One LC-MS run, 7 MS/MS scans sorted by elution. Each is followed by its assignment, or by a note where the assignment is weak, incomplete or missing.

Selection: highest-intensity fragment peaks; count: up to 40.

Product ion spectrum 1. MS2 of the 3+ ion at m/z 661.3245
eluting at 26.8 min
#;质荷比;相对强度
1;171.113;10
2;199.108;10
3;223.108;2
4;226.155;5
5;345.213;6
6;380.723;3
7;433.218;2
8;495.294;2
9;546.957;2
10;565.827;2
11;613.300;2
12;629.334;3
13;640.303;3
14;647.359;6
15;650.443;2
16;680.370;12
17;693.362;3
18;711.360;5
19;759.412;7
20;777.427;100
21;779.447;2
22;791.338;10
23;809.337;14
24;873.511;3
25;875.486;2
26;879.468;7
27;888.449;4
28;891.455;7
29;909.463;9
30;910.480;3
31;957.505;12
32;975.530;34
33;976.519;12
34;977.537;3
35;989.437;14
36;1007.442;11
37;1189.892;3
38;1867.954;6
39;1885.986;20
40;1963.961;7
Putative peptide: KPSSIES(ph)PTPTPPHTPTK
Confidence: 45%
Competing matches: KPS(ph)SIESPTPTPPHTPTK, probability 25%; KPSS(ph)IESPTPTPPHTPTK, probability 20%
Fragment ions for the first candidate: {"345.213": "y_3", "680.370": "y_6", "777.427": "y_7", "975.530": "y_9", "226.155": "b_2", "809.337": "b_7", "1007.442": "b_9", "759.412": "y_7-18", "957.505": "y_9-18", "495.294": "b_5-18", "711.360": "b_7-98", "791.338": "b_7-18", "909.463": "b_9-98", "989.437": "b_9-18", "171.113": "int. PT-28", "199.108": "int. PT", "433.218": "int. TPPH"}

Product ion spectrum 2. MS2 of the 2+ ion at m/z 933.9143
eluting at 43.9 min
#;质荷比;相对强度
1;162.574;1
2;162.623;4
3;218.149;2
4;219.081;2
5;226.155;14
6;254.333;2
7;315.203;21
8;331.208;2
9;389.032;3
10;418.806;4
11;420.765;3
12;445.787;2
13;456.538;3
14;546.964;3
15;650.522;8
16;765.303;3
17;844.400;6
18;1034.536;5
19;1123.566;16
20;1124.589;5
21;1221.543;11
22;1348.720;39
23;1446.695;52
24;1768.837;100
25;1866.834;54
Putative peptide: SMSDPKPLS(ph)PTSEDPAK
Confidence: 90%
Competing matches: none
Formula: C75H124N19O32PS | Theoretical neutral mass: 1865.8118 Da | Explained intensity: 60%
Fragment ions: {"218.149": "y_2", "315.203": "y_3", "844.400": "y_8", "1446.695": "y_13", "219.081": "b_2", "1221.543": "b_11", "1348.720": "y_13-98", "1123.566": "b_11-98", "1866.834": "prec", "226.155": "int. PK"}

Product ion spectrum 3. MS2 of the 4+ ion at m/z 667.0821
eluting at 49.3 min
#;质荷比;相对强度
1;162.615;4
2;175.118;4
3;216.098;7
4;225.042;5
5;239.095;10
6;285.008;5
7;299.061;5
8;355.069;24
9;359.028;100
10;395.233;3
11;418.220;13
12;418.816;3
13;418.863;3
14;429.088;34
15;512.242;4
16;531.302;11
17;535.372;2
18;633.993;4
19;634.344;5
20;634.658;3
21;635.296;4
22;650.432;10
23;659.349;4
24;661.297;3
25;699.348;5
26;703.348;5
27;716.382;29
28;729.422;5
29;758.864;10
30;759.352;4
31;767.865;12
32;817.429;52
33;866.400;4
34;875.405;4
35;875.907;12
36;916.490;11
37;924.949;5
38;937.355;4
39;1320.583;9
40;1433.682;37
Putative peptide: SQHHTKEEQSQITSQVTGQIGWR
Confidence: 90%
Competing matches: none
Formula: C112H177N37O39 | Theoretical neutral mass: 2664.3004 Da | Explained intensity: 46%
Fragment ions: {"175.118": "y_1", "418.220": "y_3", "531.302": "y_4", "716.382": "y_6", "817.429": "y_7", "916.490": "y_8", "216.098": "b_2", "1320.583": "b_11", "1433.682": "b_12", "767.865": "b_13^2", "512.242": "b_13^3", "875.405": "b_15^2", "924.949": "b_16^2", "699.348": "y_6-17", "758.864": "b_13-18^2", "759.352": "b_13-17^2", "866.400": "b_15-18^2"}

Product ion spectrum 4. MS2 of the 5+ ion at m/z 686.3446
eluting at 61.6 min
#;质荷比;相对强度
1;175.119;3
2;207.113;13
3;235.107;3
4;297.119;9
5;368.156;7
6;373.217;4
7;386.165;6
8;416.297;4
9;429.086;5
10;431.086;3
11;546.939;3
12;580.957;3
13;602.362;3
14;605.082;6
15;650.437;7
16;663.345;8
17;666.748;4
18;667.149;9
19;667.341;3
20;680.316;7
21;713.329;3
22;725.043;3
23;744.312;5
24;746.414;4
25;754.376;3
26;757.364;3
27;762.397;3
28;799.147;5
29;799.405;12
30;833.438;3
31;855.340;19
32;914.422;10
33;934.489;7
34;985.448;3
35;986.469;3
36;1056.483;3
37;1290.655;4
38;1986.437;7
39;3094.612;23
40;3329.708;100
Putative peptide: SFMERPPS(ph)PDRPSLPLRPQPQTSGSGEIKR
Confidence: 75%
Competing matches: SFMERPPSPDRPS(ph)LPLRPQPQTSGSGEIKR, probability 10%
Fragment ions for the first candidate: {"175.119": "y_1", "416.297": "y_3", "602.362": "y_5", "746.414": "y_7", "833.438": "y_8", "934.489": "y_9", "235.107": "b_2", "762.397": "y_14-17^2", "914.422": "b_8-98", "207.113": "a_2", "666.748": "prec-98^5"}

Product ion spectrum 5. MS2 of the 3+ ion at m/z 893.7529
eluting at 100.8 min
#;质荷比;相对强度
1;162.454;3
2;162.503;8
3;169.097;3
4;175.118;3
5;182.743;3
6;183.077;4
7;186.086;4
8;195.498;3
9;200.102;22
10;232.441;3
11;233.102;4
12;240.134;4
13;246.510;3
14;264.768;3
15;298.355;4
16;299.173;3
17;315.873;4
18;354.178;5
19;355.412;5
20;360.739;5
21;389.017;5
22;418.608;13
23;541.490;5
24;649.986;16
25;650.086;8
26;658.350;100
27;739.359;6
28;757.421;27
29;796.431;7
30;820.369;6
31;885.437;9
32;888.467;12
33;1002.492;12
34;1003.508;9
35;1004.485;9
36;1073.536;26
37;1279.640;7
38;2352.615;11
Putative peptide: AQVDGSIGRS(ph)PTDEIANMVPAANASK
Confidence: 60%
Competing matches: AQVDGS(ph)IGRSPTDEIANMVPAANASK, probability 20%; AQVDGSIGRSPT(ph)DEIANMVPAANASK, probability 10%
Fragment ions for the first candidate: {"658.350": "y_7", "757.421": "y_8", "888.467": "y_9", "1002.492": "y_10", "1073.536": "y_11", "200.102": "b_2", "299.173": "b_3", "183.077": "b_2-17", "169.097": "int. PA", "186.086": "int. AN", "240.134": "int. PAA", "354.178": "int. PAAN"}

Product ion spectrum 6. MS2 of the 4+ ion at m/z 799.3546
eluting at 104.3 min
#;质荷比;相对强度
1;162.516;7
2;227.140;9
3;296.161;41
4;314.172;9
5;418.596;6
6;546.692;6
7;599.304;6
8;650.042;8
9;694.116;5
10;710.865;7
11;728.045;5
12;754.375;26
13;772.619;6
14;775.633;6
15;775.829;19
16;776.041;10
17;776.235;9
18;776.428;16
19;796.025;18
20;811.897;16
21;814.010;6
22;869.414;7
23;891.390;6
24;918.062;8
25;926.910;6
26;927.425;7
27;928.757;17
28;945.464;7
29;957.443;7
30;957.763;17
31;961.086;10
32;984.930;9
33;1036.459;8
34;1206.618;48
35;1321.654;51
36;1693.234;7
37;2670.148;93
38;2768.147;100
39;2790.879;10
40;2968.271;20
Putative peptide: (ac)-ALSLSQDRS(ph)FDDDDSVDGSRPSSAQAAFK
Confidence: 55%
Competing matches: (ac)-ALSLS(ph)QDRSFDDDDSVDGSRPSSAQAAFK, probability 30%
Fragment ions for the first candidate: {"1206.618": "y_12", "1321.654": "y_13", "710.865": "y_14^2", "754.375": "y_15^2", "811.897": "y_16^2", "869.414": "y_17^2", "2768.147": "y_25", "961.086": "y_26^3", "2968.271": "y_27", "227.140": "b_2", "314.172": "b_3", "2670.148": "y_25-98", "296.161": "b_3-18"}

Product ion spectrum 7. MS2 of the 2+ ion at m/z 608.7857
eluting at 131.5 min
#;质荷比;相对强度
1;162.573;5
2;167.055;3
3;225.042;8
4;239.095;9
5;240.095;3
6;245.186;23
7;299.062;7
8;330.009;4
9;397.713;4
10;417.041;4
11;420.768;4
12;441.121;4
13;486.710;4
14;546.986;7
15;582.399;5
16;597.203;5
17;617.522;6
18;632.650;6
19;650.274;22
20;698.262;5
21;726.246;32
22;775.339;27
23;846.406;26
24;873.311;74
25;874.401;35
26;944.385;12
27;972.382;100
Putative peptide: RGS(ph)TDEFVLL
Confidence: 60%
Competing matches: RGST(ph)DEFVLL, probability 25%
Fragment ions for the first candidate: {"245.186": "y_2", "597.203": "b_5", "726.246": "b_6", "873.311": "b_7", "972.382": "b_8", "775.339": "b_7-98", "874.401": "b_8-98", "944.385": "a_8"}

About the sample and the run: The biological material was derived from Carassius carassius. Digestion was done with trypsin. Which instrument? Q Exactive.